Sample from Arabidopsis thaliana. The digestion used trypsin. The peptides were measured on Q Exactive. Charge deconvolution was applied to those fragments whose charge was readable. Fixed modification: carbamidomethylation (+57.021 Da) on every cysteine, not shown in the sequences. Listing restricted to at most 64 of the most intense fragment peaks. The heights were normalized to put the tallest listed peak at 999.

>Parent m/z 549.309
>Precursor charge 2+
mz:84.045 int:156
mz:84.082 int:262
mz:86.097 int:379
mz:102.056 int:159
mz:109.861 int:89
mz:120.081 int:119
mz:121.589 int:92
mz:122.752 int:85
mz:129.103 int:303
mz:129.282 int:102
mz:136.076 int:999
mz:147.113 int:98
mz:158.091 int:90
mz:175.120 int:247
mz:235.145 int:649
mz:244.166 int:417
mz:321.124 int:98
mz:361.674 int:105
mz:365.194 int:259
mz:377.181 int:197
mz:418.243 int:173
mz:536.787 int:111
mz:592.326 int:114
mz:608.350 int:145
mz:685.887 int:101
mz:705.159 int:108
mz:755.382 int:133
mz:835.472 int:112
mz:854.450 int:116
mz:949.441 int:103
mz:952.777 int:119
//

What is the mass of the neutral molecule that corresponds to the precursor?
M = (m/z − 1.00728) × 2 = 1096.603 Da.

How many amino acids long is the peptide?
The peptide is 9 residues long.

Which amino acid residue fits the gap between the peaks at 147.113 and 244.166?
The residue matching the gap of 97.053 is proline (P), residue mass 97.053.

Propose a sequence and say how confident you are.
YVNIHQVPK
Reliability: firm, 99%
Not ruled out: none in contention

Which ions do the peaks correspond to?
{"147.113": "y1", "244.166": "y2", "608.350": "y5", "835.472": "y7", "418.243": "y7^2", "377.181": "b3", "755.382": "b6", "854.450": "b7", "129.103": "y1-18", "235.145": "a2", "365.194": "int(NIH)", "84.045": "imm Q-17", "84.082": "imm K-17", "86.097": "imm L/I", "136.076": "imm Y"}